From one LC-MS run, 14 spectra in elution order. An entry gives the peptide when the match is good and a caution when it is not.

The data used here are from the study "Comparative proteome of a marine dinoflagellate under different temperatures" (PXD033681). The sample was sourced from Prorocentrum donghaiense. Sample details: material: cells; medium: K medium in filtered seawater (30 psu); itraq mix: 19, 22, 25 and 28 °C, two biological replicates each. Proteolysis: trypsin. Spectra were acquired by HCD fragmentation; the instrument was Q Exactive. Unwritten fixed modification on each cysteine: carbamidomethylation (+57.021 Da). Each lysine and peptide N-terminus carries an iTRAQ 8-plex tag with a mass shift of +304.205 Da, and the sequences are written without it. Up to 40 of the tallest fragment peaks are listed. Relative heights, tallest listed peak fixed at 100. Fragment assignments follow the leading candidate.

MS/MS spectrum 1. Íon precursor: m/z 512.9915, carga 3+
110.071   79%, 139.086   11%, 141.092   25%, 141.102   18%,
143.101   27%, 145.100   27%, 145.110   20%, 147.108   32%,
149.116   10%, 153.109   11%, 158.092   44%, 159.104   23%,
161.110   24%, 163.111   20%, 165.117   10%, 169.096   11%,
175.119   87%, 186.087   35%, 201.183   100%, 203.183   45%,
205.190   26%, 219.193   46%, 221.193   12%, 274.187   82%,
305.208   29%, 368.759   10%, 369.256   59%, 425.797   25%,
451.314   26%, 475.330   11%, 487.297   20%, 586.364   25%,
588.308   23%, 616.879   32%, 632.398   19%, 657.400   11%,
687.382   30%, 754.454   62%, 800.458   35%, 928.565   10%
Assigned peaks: y1 +R (175.119); y2 +V (274.187); y5 +QGE (588.308); y6 +V (687.382); y7 +L (800.458); b1^2 +K (369.256); b2^2 +L (425.797); b3^2 +V (475.330); b6^2 +QGE (632.398); y1-NH3 (158.092)
Candidate peptides: {"KLVQGEVR": "moderate, 65%"}

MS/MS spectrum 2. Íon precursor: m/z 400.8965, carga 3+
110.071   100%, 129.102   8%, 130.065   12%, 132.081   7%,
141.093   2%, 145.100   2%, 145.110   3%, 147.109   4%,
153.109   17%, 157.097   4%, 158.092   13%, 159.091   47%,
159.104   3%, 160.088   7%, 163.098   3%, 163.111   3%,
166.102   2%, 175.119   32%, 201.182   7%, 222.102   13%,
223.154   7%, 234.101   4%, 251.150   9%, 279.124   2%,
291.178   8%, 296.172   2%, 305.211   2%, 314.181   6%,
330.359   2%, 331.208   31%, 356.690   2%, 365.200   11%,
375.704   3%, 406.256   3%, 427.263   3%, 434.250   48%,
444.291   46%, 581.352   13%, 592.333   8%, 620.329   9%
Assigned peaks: y1 +R (175.119); y3 +GV (331.208); y4 +L (444.291); y5 +H (581.352); y5^2 (291.178); b1 +E (434.250); b2 +W (620.329); y1-NH3 (158.092); y3-NH3 (314.181); y4-NH3 (427.263); y6-NH3^2 (375.704); a1 (406.256); a2 (592.333); internal GV-CO (129.102); internal GV (157.097); internal HL-CO (223.154); internal HL (251.150); imm H (110.071); imm W (159.091); intact tag (305.211)
Candidate peptides: {"EWHLGVR": "moderate, 80%"}

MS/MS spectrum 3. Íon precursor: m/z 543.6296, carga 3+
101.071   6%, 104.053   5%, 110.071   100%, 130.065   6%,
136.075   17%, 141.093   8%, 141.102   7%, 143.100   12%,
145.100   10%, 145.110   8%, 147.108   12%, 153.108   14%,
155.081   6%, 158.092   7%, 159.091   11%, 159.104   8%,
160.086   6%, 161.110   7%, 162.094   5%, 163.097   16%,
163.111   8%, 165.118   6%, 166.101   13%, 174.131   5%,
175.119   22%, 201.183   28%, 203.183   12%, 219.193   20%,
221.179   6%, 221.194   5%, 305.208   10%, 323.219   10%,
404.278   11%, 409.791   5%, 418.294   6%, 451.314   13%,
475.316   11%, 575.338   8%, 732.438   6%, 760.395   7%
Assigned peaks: y1 +R (175.119); y7 (760.395); b1 +V (404.278); b2 +A (475.316); b4 +WA (732.438); y1-NH3 (158.092); imm H (110.071); imm W (159.091)
Candidate peptides: {"VAWAHNAEVTAR": "weak, 55%"}

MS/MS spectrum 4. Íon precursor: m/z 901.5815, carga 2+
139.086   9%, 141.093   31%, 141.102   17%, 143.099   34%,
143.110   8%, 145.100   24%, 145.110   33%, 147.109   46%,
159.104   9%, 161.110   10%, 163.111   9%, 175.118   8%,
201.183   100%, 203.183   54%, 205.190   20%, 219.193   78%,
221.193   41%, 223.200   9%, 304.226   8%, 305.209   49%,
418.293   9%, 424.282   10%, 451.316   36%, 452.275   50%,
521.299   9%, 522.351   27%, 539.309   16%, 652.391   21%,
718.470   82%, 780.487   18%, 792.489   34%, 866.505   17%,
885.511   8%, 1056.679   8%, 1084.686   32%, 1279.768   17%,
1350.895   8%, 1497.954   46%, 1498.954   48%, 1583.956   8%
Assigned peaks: y1 +K (451.316); y2 +A (522.351); y4 +PV (718.470); b1 +F (452.275); b2 +S (539.309); b3 +L (652.391); b4 +K (1084.686); b2-H2O (521.299); a1 (424.282); intact tag (305.209)
Candidate peptides: {"FSLKPVAK": "strong, 95%"}
Bond coverage: 6 of 7

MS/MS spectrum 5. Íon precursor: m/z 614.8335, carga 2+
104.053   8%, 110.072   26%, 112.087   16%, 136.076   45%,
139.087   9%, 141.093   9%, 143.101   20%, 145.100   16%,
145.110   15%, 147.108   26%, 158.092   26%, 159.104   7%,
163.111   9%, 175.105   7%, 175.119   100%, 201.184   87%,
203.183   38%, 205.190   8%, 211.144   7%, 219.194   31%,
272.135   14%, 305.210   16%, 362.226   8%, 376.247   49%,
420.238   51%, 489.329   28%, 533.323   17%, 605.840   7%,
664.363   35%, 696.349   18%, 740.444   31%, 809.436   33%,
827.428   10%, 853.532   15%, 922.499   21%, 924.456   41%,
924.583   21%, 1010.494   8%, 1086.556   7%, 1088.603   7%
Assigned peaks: y1 +R (175.119); y5 (696.349); y6 +L (809.436); b1 +D (420.238); b2 +L (533.323); b3 +M (664.363); b4 +Y (827.428); y1-NH3 (158.092); y2-NH3 (272.135); b5-H2O (922.499); imm M (104.053); imm R-NH3 (112.087); imm Y (136.076); intact tag (305.210)
Candidate peptides: {"DLMYLNR": "moderate, 80%"}

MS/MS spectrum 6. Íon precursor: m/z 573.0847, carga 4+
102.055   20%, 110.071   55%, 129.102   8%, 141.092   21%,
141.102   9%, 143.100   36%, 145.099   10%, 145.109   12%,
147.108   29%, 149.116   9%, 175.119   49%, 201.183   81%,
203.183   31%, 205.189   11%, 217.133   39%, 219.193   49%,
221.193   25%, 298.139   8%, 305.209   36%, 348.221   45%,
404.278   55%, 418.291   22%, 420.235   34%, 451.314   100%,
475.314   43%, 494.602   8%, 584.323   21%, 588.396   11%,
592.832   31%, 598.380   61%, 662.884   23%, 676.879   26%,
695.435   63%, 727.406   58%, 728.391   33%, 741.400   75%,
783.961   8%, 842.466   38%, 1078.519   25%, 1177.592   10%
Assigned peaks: y1 +K (451.314); y2 +F (598.380); y3 +P (695.435); y3^2 (348.221); b1 +V (404.278); b2 +A (475.314); b3 +L (588.396); b8^2 (592.832); b10^2 +PA (676.879); b11^2 +E (741.400); b11^3 (494.602); b8-NH3^2 (584.323); internal PAE (298.139); imm E (102.055); imm H (110.071); intact tag (305.209)
Candidate peptides: {"VALSHTRDPAEIPFK": "very strong, 99%"}
Bond coverage: 9 of 14

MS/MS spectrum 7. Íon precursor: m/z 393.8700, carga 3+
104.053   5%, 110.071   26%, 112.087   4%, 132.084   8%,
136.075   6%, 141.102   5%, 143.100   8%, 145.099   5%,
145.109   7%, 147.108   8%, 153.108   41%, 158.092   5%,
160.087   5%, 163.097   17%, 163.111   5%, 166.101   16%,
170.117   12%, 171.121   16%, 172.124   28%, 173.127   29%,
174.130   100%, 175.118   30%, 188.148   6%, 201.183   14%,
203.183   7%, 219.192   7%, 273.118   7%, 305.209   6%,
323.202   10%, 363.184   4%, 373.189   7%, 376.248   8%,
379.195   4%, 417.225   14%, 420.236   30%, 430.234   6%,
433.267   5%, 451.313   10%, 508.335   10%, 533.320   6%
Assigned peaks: nothing assigned
Candidate peptides: unknown

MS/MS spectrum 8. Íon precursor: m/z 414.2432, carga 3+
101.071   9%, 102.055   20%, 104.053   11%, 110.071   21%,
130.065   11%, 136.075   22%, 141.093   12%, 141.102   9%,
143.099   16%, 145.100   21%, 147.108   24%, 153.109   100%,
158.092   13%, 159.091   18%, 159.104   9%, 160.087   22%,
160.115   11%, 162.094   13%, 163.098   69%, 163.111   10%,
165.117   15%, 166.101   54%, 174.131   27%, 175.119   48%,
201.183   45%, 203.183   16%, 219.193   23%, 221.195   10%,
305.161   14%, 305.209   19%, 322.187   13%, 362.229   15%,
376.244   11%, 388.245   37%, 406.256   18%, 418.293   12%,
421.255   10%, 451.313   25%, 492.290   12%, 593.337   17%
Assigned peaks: y1 +R (175.119); y2 +F (322.187); y3 +V (421.255); y4 +A (492.290); y5 +T (593.337); b1 +T (406.256); y1-NH3 (158.092); y2-NH3 (305.161); imm E (102.055); intact tag (305.209)
Candidate peptides: {"TLETAVFR": "strong, 95%"}
Bond coverage: 6 of 7
Protein: Endonuclease/exonuclease/phosphatase domain-containing protein (PCOR1329_LOCUS27251, A0ABN9S7Q5)

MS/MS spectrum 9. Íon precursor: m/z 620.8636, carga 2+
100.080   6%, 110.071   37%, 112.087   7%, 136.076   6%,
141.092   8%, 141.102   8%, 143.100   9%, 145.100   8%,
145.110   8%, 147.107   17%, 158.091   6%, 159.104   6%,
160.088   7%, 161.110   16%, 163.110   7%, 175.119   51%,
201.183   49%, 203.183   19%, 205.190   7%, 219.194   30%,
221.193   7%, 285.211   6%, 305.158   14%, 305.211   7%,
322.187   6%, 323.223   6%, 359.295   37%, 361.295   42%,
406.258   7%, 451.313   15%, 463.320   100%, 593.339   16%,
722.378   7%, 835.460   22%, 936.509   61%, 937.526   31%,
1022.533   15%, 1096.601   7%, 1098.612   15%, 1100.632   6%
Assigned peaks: y1 +R (175.119); y2 +F (322.187); y5 +TAV (593.339); y6 +E (722.378); y7 +L (835.460); b1 +T (406.258); y1-NH3 (158.091); y2-NH3 (305.158); imm R-NH3 (112.087); intact tag (305.211)
Candidate peptides: {"TLETAVFR": "strong, 90%"}
Bond coverage: 5 of 7
Protein: Endonuclease/exonuclease/phosphatase domain-containing protein (PCOR1329_LOCUS27251, A0ABN9S7Q5)

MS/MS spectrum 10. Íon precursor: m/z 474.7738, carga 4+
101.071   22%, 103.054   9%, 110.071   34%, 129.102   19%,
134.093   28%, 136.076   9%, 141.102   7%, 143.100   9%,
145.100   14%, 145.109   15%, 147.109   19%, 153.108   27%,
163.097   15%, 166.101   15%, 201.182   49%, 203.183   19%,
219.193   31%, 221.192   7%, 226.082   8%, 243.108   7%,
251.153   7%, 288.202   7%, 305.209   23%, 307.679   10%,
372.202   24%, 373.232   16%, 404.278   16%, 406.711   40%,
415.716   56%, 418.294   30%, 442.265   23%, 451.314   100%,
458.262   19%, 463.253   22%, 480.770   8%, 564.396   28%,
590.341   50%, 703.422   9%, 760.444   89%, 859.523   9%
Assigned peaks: nothing assigned
Candidate peptides: none found

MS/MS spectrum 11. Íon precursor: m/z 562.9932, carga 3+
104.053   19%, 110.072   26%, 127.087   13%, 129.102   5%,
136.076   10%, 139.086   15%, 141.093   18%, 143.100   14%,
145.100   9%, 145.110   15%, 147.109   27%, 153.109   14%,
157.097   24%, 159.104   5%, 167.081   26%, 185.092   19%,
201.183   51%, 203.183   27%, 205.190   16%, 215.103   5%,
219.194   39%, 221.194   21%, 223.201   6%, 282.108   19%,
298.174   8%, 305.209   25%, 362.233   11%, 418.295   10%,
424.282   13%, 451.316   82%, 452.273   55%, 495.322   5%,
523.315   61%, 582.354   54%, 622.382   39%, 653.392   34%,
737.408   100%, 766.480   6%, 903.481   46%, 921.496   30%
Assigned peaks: y1 +K (451.316); y2 +M (582.354); y3 +A (653.392); y4 +L (766.480); b1 +F (452.273); b2 +A (523.315); b3 +V (622.382); b4 +D (737.408); b6 +PS (921.496); b6-H2O (903.481); a1 (424.282); a2 (495.322); internal PS-CO (157.097); internal PS-H2O (167.081); internal PS (185.092); internal VD (215.103); internal PSL (298.174); imm M (104.053); intact tag (305.209)
Candidate peptides: {"FAVDPSLAMK": "very strong, 99%"}
Bond coverage: 8 of 9
Protein: Large ribosomal subunit protein eL20 domain-containing protein (PCOR1329_LOCUS37321, A0ABN9TCB2)

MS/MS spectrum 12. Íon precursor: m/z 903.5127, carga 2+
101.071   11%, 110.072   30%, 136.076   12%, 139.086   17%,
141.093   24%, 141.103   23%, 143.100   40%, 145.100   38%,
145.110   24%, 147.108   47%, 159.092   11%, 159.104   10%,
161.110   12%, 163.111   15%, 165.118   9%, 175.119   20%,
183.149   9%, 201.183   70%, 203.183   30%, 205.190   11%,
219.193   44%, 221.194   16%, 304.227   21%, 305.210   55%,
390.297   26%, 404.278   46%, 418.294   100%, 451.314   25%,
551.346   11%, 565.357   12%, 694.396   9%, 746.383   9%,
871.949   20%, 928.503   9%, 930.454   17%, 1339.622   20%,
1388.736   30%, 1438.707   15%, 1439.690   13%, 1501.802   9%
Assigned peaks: y1 +K (451.314); y2 +N (565.357); y3 +E (694.396); y5 +SF (928.503); y9 (1388.736); b1 +I (418.294); a1 (390.297); imm Y (136.076); intact tag (305.210)
Candidate peptides: {"IPLSYSFENK": "moderate, 75%"}

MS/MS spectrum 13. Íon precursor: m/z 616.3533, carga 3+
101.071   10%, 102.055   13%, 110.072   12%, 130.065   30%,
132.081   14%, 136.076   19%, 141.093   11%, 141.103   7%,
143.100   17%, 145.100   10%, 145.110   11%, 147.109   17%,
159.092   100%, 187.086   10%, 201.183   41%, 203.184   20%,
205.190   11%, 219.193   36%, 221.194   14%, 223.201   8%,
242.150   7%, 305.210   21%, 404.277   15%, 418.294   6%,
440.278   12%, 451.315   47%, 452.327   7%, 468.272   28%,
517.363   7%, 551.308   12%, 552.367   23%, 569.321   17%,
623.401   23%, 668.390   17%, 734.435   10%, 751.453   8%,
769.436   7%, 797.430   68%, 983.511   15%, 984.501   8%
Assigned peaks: y1 +K (451.315); y2 +T (552.367); y3 +A (623.401); y4 +Q (751.453); b1 +Y (468.272); b2 +T (569.321); b3 +V (668.390); b4 +E (797.430); b5 +W (983.511); y4-NH3 (734.435); b2-H2O (551.308); a1 (440.278); a4 (769.436); internal LQ (242.150); imm Q (101.071); imm E (102.055); imm Y (136.076); imm W (159.092); intact tag (305.210)
Candidate peptides: {"YTVEWLQATK": "very strong, 99%"}
Bond coverage: 9 of 9

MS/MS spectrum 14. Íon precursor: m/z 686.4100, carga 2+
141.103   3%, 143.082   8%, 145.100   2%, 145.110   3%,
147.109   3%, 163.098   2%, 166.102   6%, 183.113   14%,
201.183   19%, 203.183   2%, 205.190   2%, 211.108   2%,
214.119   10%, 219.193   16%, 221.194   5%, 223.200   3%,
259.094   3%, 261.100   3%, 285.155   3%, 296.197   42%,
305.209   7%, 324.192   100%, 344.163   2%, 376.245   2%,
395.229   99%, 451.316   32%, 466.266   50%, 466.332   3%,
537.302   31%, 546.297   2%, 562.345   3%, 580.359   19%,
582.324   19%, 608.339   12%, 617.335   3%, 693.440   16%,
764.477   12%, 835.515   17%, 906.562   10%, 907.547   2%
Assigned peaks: y1 +K (451.316); y3 +EL (693.440); y4 +A (764.477); y5 +A (835.515); b2 +MT (537.302); b3 +A (608.339); intact tag (305.209)
Candidate peptides: {"MTAAELK": "weak, 40%", "MTAALEK": "very weak, 10%"}
Two adjacent residues could be the other way round.